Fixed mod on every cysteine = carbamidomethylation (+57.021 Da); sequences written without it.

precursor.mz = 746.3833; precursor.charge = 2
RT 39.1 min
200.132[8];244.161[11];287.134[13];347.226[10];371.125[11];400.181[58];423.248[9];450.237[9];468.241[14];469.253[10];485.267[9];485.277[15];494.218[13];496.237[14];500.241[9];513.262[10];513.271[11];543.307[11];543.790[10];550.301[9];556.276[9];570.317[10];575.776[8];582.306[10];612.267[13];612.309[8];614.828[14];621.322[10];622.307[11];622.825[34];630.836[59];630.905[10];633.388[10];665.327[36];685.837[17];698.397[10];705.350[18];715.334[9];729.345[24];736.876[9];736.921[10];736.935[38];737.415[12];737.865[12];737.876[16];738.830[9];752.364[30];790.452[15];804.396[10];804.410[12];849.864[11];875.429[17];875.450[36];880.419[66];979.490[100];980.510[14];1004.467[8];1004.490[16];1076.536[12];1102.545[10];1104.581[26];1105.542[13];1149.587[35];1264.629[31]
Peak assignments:
  347.226 y3
  400.181 b4
  496.237 b5-NH3
  513.271 b5
  665.327 y6
  737.865 precursor-NH3²⁺
  752.364 y7
  880.419 y8
  979.490 y9
  1149.587 y11
  1264.629 y12
Sequences that fit: {"NLDGIVQSSACSIK": "secure, 99%"}
Mods: only the fixed ones
Calculated monoisotopic mass: 1490.7399 Da
Error: +8.1 ppm
Matched intensity: 35%
Bond coverage: 8 of 13
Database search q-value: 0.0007
Protein's organism: Candidatus Lokiarchaeum
Precursor neutral mass: 1490.752 Da
Probably co-isolated: GETTTEAVDAATAEK, 2+, precursor 747.35. Ions: y8 804.410, y9 875.450, y10 1004.490, y11 1105.542

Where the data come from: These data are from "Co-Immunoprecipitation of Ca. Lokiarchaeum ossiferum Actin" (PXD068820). Sample origin: Candidatus Lokiarchaeum ossiferum. Sample conditions: material: formaldehyde-crosslinked cell lysate; treatment: anti-Lokiactin antibody pull-down; extract: immunoprecipitation, on-bead digest. Digestion protease: trypsin. The experiment used timsTOF HT as its mass spectrometer.